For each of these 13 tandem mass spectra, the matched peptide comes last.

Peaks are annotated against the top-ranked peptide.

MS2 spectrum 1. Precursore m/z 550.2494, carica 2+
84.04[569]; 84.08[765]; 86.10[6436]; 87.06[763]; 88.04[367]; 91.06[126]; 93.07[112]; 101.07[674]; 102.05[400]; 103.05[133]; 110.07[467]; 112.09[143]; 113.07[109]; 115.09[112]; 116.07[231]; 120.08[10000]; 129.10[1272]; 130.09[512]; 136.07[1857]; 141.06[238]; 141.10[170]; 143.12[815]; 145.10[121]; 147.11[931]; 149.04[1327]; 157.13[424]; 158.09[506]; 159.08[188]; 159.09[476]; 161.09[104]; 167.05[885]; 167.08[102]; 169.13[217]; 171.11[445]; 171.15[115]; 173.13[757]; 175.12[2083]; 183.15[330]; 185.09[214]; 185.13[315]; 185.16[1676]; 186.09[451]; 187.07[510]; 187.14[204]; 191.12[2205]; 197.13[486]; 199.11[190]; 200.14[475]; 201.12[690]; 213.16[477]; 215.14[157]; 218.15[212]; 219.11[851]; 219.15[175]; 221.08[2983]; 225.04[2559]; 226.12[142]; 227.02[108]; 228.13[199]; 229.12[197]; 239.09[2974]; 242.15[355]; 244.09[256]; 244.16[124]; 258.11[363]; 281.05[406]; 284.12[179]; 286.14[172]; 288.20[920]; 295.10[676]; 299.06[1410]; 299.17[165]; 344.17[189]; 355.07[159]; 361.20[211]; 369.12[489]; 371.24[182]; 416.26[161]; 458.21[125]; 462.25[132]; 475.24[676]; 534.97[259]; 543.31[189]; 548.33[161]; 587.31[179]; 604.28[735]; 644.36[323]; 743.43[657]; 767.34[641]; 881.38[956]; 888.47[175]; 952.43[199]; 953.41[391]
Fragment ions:
y1	175.12
y2	361.20
y3	475.24
y4	604.28
y5	767.34
y6	881.38
y7	952.43
b2	219.11
y1-NH3	158.09
y2-NH3	344.17
y3-NH3	458.21
a2	191.12
E-H2O immonium	84.04
N immonium	87.06
E immonium	102.05
R-NH3 immonium	112.09
F immonium	120.08
Y immonium	136.07
W immonium	159.09
Best hit: FANYENWR - almost certain, 99%
Precursor mass error: -3.7 ppm | Neutral mass: 1098.484 Da

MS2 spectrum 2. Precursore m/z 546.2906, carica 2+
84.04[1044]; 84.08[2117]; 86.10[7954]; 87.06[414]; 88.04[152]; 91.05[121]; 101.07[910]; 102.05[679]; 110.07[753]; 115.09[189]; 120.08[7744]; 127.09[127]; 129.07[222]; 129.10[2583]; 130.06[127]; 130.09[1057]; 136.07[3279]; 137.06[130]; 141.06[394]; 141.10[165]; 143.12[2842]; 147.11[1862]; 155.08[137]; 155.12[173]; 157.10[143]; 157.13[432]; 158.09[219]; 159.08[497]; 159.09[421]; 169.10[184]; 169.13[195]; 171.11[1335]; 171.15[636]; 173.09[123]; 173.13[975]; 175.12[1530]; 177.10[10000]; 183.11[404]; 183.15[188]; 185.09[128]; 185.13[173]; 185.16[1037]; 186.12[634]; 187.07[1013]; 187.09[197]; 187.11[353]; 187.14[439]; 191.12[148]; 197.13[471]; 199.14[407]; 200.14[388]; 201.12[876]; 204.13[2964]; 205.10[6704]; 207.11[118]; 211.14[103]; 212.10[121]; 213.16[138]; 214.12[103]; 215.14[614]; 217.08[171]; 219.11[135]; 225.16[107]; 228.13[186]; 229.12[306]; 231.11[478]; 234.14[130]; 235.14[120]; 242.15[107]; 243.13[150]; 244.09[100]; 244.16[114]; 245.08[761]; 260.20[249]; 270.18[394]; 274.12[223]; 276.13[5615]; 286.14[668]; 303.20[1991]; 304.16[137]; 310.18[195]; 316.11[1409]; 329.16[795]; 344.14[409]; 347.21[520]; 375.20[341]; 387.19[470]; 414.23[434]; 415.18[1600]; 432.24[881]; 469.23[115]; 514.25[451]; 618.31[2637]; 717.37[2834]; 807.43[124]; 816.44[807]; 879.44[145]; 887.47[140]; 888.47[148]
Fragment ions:
y1	147.11
y2	204.13
y3	303.20
y4	432.24
y6	618.31
y7	717.37
y8	816.44
b2	205.10
b3	276.13
b4	375.20
y1-H2O	129.10
y1-NH3	130.09
y2-H2O	186.12
y2-NH3	187.11
y4-H2O	414.23
b2-H2O	187.09
a2	177.10
a4	347.21
int. AV-CO	143.12
int. VG	157.10
int. AD-CO	159.08
int. AV	171.11
int. VV-CO	171.15
int. AD	187.07
int. FA-CO	191.12
int. VV	199.14
int. EV-CO	201.12
int. DE-CO	217.08
int. FA	219.11
int. EV	229.12
int. DE	245.08
int. AVV	270.18
int. VAD	286.14
int. ADE	316.11
int. DEV	344.14
int. VADE	415.18
E-H2O immonium	84.04
K-NH3 immonium	84.08
D immonium	88.04
E immonium	102.05
F immonium	120.08
Best hit: GFAVVADEVGK - almost certain, 99%
Precursor mass error: +0.7 ppm | Neutral mass: 1090.567 Da

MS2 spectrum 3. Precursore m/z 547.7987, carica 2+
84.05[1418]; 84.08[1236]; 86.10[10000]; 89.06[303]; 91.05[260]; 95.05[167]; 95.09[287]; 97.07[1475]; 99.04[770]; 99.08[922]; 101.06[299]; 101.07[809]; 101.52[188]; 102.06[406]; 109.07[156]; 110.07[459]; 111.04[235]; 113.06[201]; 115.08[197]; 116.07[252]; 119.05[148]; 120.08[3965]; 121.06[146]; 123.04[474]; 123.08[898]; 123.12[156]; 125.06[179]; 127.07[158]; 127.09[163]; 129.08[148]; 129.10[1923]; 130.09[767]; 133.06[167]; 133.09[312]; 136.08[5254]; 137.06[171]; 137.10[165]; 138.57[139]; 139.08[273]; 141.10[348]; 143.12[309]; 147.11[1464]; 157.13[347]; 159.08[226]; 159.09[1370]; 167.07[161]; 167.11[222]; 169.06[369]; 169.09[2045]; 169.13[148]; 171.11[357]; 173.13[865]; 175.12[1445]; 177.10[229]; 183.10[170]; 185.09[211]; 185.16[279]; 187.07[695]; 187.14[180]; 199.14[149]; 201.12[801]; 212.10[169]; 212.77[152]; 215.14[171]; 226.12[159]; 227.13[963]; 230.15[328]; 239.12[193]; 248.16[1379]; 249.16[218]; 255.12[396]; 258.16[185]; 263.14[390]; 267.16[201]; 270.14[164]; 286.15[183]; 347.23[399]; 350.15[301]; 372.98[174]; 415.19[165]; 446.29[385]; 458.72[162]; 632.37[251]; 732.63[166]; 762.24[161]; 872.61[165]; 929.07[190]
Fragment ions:
y1	147.11
y2	248.16
y3	347.23
y4	446.29
y5	632.37
b2	187.07
y1-H2O	129.10
y1-NH3	130.09
y2-H2O	230.15
y4-NH3^2	215.14
b2-H2O	169.06
a1	102.06
a2	159.08
int. GL-CO	143.12
int. GL	171.11
int. VT-CO	173.13
int. VV	199.14
int. VT	201.12
int. WV-CO	258.16
int. WV	286.15
int. YW	350.15
E-H2O immonium	84.05
K-NH3 immonium	84.08
L/I immonium	86.10
Y immonium	136.08
W immonium	159.09
Best hit: EGLYWVVTK - almost certain, 99%
Precursor mass error: +1.9 ppm | Neutral mass: 1093.583 Da

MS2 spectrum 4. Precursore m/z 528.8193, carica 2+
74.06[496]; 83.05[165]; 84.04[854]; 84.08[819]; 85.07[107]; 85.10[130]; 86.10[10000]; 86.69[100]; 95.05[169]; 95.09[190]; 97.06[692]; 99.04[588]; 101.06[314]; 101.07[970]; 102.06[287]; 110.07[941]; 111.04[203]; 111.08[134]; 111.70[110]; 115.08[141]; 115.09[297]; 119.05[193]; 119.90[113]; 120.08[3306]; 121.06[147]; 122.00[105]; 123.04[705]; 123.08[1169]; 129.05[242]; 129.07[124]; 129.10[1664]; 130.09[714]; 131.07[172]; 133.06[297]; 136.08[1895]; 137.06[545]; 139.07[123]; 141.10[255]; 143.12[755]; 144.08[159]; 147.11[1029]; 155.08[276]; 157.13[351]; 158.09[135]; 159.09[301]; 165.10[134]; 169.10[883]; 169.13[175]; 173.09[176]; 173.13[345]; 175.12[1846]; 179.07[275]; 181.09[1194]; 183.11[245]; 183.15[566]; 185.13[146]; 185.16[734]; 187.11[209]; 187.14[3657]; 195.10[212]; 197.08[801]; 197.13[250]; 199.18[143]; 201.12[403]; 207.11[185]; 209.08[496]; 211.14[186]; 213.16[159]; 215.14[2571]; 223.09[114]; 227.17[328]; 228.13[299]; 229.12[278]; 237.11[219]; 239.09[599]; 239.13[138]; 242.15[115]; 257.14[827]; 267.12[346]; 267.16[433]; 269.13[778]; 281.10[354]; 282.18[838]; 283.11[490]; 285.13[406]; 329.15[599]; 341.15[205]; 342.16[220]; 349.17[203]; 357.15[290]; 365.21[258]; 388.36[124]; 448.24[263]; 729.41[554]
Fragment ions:
y1	147.11
y3	349.17
y4	448.24
y7	729.41
y7^2	365.21
b2	215.14
y1-H2O	129.10
y1-NH3	130.09
b2-H2O	197.13
a1	74.06
a2	187.14
int. LPA	282.18
K-NH3 immonium	84.08
L/I immonium	86.10
Best hit: TLLPAIVSDK - highly likely, 95%
Precursor mass error: +1.3 ppm | Neutral mass: 1055.624 Da

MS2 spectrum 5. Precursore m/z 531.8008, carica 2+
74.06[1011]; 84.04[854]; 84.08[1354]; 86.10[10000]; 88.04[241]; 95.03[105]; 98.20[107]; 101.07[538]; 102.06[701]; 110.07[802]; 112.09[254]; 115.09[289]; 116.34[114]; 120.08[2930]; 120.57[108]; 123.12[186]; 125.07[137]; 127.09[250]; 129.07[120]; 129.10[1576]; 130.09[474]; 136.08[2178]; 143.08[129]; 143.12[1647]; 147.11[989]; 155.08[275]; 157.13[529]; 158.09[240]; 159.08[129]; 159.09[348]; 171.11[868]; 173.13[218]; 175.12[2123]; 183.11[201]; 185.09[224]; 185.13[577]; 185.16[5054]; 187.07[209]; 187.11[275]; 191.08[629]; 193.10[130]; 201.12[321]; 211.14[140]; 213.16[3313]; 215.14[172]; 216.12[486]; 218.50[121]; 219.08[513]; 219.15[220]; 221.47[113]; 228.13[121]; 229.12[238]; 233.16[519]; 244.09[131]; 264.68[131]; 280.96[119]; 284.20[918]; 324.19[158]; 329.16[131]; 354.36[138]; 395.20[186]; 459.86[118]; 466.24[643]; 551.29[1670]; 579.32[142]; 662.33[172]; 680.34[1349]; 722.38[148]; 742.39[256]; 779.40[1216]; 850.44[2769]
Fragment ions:
y1	175.12
y3	395.20
y5	551.29
y6	680.34
y7	779.40
y8	850.44
b2	213.16
b3	284.20
y1-NH3	158.09
y6-H2O	662.33
a2	185.16
int. AV-CO	143.12
int. LA-CO	157.13
int. AV	171.11
int. LA	185.13
int. EG	187.07
int. VE-CO	201.12
int. VE	229.12
E-H2O immonium	84.04
L/I immonium	86.10
E immonium	102.06
R-NH3 immonium	112.09
Y immonium	136.08
Best hit: VLAVEGVGYR - almost certain, 99%
Precursor mass error: +0.1 ppm | Neutral mass: 1061.587 Da

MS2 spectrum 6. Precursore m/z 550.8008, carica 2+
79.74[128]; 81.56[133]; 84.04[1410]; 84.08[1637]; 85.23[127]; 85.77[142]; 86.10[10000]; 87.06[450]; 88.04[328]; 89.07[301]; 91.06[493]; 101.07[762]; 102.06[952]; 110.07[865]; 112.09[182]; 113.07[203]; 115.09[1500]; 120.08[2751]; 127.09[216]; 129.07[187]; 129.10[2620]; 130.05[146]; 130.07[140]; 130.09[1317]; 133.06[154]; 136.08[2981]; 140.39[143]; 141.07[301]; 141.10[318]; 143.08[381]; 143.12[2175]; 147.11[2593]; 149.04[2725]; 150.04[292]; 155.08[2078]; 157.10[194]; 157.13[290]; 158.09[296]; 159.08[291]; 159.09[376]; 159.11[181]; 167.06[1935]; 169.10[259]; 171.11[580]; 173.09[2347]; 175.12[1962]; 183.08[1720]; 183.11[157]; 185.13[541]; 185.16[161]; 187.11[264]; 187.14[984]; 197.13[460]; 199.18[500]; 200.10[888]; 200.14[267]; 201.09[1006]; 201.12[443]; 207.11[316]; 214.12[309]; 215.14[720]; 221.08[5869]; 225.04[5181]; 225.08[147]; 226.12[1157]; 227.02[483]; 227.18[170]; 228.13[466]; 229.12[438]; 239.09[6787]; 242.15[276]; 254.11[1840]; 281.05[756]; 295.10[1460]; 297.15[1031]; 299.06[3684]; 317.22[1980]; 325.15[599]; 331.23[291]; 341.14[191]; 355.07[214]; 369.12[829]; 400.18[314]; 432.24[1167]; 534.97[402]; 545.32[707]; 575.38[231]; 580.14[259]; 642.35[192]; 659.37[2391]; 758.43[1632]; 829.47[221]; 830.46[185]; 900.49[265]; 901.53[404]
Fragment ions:
y1	147.11
y3	317.22
y4	432.24
y5	545.32
y6	659.37
y7	758.43
y8	829.47
b2	201.09
y1-H2O	129.10
y1-NH3	130.09
y6-NH3	642.35
b2-H2O	183.08
b3-H2O	254.11
b4-H2O	325.15
a1	102.06
a2	173.09
int. AAA	214.12
int. AAV	242.15
int. NLDG	400.18
E-H2O immonium	84.04
K-NH3 immonium	84.08
L/I immonium	86.10
N immonium	87.06
D immonium	88.04
Best hit: EAAAVNLDGLK - almost certain, 99%
Precursor mass error: -0.3 ppm | Neutral mass: 1099.587 Da

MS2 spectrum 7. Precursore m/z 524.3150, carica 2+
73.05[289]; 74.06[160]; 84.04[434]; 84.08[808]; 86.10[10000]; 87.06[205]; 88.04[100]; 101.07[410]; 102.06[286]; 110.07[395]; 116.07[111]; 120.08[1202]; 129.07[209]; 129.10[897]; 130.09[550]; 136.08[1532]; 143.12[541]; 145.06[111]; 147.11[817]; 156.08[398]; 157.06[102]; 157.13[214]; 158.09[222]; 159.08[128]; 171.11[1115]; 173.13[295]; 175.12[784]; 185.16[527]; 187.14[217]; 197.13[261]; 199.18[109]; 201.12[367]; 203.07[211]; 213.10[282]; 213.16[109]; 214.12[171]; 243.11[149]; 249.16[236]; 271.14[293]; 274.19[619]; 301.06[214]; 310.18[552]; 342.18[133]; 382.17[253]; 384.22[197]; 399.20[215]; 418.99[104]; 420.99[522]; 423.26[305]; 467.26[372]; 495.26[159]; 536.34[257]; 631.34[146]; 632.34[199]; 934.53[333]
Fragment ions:
y1	147.11
y3	423.26
y4	536.34
b4	384.22
y1-H2O	129.10
y1-NH3	130.09
b5-NH3	495.26
Q-NH3 immonium	84.04
K-NH3 immonium	84.08
L/I immonium	86.10
Q immonium	101.07
Y immonium	136.08
Best hit: SPKAQLYIK - highly likely, 90%
Precursor mass error: +2.9 ppm | Neutral mass: 1046.615 Da

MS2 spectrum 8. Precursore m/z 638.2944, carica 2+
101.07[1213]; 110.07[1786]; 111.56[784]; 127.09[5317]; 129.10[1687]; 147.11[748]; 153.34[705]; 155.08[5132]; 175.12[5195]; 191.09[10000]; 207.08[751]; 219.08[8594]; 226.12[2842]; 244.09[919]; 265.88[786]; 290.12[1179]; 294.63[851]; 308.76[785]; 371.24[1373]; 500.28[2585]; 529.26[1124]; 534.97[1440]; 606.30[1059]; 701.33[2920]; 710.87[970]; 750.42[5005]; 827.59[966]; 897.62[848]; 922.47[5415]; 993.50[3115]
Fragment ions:
y1	175.12
y5	701.33
y9^2	529.26
b2	219.08
b3	290.12
y3-CH4SO	371.24
y4-CH4SO	500.28
y6-CH4SO	750.42
y8-CH4SO	922.47
b2-CH4SO	155.08
b3-CH4SO	226.12
a2	191.09
int. AGD	244.09
H immonium	110.07
Best hit: M[Oxidation]AAGDLHELM[Oxidation]R - highly likely, 85%
Precursor mass error: -0.4 ppm | Neutral mass: 1274.574 Da

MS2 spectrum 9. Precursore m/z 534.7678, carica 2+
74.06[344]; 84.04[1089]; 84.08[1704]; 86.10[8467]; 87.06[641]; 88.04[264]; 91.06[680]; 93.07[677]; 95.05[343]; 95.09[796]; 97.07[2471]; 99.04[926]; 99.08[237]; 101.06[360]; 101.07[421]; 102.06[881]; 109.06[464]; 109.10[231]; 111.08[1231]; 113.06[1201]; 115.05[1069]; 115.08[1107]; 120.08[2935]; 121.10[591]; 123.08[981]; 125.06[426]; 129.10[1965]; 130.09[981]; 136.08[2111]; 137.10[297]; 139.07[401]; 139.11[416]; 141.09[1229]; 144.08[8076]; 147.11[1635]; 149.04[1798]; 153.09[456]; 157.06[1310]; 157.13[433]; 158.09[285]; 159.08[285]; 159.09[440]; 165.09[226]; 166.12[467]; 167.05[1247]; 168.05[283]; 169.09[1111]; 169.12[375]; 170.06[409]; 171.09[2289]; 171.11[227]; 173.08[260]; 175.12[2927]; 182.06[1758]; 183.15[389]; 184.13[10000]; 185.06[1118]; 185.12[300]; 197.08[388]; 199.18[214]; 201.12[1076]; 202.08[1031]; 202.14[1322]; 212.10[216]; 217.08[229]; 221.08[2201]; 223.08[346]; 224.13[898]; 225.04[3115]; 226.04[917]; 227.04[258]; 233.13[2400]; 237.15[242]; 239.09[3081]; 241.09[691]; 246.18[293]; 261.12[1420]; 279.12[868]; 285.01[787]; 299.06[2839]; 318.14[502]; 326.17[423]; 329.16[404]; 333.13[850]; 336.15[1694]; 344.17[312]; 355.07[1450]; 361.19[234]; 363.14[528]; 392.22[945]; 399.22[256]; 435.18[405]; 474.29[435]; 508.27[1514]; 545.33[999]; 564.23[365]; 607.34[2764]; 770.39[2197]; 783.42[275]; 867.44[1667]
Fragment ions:
y1	175.12
y2	361.19
y3	508.27
y4	607.34
y5	770.39
y6	867.44
b2	202.08
y1-NH3	158.09
y2-NH3	344.17
b2-NH3	185.06
N immonium	87.06
F immonium	120.08
Y immonium	136.08
W immonium	159.09
Best hit: SNPYVFWR - almost certain, 99%
Precursor mass error: +2.0 ppm | Neutral mass: 1067.521 Da

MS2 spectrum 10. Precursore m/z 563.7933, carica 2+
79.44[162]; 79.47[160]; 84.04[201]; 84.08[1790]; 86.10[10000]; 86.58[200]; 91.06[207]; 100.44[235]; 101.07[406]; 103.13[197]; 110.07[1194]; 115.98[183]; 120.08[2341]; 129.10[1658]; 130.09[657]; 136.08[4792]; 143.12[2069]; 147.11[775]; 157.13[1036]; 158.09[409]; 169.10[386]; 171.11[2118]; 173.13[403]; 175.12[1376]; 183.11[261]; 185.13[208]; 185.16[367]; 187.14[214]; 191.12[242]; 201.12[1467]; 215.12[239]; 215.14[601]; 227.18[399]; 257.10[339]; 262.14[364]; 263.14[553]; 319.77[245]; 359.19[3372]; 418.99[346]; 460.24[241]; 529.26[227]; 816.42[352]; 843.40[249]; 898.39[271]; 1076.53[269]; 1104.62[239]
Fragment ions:
y1	147.11
y2	262.14
y3	359.19
y4	460.24
b2	171.11
y1-H2O	129.10
y1-NH3	130.09
a2	143.12
int. AL-CO	157.13
int. AL	185.13
K-NH3 immonium	84.08
L/I immonium	86.10
Y immonium	136.08
Best hit: VALYGYTPDK - almost certain, 99%
Precursor mass error: +1.3 ppm | Neutral mass: 1125.572 Da

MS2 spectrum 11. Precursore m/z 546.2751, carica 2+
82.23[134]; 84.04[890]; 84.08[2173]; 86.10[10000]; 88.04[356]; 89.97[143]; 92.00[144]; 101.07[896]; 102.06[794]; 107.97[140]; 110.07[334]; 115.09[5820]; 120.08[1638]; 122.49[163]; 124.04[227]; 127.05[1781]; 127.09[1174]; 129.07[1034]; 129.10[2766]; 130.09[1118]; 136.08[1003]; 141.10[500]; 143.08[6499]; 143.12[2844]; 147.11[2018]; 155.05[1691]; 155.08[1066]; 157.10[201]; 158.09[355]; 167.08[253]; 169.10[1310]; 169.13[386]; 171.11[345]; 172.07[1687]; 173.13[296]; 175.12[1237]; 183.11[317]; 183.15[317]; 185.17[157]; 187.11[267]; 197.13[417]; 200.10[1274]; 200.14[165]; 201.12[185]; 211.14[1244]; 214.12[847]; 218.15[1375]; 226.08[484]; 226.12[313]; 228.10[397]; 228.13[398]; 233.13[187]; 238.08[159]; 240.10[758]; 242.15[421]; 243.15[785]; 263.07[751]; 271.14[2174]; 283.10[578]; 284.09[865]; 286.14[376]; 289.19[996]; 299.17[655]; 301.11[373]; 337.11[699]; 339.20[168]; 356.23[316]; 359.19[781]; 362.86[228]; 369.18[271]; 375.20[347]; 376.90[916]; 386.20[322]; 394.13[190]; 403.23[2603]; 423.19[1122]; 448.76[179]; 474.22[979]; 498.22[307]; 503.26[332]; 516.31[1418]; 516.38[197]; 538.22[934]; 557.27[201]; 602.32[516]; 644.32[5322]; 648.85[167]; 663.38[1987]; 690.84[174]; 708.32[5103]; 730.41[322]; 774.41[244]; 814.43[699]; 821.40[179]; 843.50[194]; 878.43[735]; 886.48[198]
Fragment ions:
y1	147.11
y3	423.19
y4	538.22
y6	708.32
y7	821.40
y8	878.43
b2	143.08
b3	214.12
b4	271.14
y1-H2O	129.10
y1-NH3	130.09
y3-CH4SO	359.19
y4-CH4SO	474.22
y6-CH4SO	644.32
y8-CH4SO	814.43
a2	115.09
a4	243.15
int. AAG	200.10
int. GIG	228.13
int. AGI	242.15
int. GLD	286.14
int. AGIG	299.17
E-H2O immonium	84.04
K-NH3 immonium	84.08
L/I immonium	86.10
D immonium	88.04
E immonium	102.06
Best hit: AAAGIGLDM[Oxidation]EK - almost certain, 99%
Precursor mass error: +2.6 ppm | Neutral mass: 1090.536 Da

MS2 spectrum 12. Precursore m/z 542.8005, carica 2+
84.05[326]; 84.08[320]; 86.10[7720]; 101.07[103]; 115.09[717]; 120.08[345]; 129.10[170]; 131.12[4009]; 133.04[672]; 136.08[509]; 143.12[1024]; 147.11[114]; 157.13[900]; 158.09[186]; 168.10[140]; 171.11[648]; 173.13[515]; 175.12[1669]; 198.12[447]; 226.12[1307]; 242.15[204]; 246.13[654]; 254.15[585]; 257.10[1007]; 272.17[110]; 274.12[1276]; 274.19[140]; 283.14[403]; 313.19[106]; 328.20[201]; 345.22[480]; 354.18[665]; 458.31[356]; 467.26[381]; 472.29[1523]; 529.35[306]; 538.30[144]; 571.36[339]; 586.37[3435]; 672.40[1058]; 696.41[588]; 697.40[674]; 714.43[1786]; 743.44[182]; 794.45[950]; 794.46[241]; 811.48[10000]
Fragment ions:
y1	175.12
y2	274.19
y3	345.22
y4	458.31
y5	529.35
y6	586.37
y7	714.43
y8	811.48
b2	274.12
y1-NH3	158.09
y3-NH3	328.20
y7-NH3	697.40
y8-NH3	794.45
a2	246.13
int. AV-CO	143.12
int. AV	171.11
int. PQ-CO	198.12
int. PQ	226.12
int. GAI	242.15
int. PQG	283.14
int. GAIA	313.19
int. PQGA	354.18
int. PQGAI	467.26
int. PQGAIA	538.30
Q-NH3 immonium	84.05
L/I immonium	86.10
Q immonium	101.07
C(cam) immonium	133.04
Best hit: IC[Carbamidomethyl]PQGAIAVR - almost certain, 99%
Precursor mass error: +0.5 ppm | Neutral mass: 1083.586 Da

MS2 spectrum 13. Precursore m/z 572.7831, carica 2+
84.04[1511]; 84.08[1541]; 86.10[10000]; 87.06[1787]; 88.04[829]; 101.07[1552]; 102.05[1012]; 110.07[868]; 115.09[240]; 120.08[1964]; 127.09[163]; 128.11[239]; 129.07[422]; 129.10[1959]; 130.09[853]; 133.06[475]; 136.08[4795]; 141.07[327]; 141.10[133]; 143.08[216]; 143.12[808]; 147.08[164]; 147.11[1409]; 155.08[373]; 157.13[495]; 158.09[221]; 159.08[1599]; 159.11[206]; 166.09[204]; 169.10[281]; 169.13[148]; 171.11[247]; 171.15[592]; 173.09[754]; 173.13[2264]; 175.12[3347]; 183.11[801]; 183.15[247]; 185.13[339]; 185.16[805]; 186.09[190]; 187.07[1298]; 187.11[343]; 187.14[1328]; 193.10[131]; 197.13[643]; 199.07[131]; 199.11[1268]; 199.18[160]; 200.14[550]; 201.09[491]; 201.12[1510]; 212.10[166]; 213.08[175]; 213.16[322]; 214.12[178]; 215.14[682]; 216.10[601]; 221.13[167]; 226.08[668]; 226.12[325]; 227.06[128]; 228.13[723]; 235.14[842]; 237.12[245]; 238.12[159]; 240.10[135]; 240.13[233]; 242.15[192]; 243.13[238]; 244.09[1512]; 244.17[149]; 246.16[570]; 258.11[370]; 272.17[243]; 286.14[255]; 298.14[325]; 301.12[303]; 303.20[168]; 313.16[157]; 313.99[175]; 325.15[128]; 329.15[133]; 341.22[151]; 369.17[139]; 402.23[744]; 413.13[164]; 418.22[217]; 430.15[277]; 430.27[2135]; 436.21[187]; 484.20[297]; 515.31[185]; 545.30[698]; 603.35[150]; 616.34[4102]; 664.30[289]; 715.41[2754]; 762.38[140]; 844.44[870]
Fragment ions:
y1	175.12
y2	246.16
y4	430.27
y5	545.30
y6	616.34
y7	715.41
y8	844.44
b2	187.07
b3	301.12
b4	430.15
y1-NH3	158.09
b4-NH3	413.13
a1	88.04
a2	159.08
int. ADA	258.11
int. VAD	286.14
E-H2O immonium	84.04
L/I immonium	86.10
N immonium	87.06
E immonium	102.05
Best hit: DANEVADAIAR - almost certain, 99%
Precursor mass error: -0.3 ppm | Neutral mass: 1143.552 Da

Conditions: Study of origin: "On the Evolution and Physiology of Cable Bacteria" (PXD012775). The sample originates from Candidatus Electronema. Digestion was done with trypsin. Mass spectrometer: Q Exactive. Note that fragments of known charge are reported as if singly charged.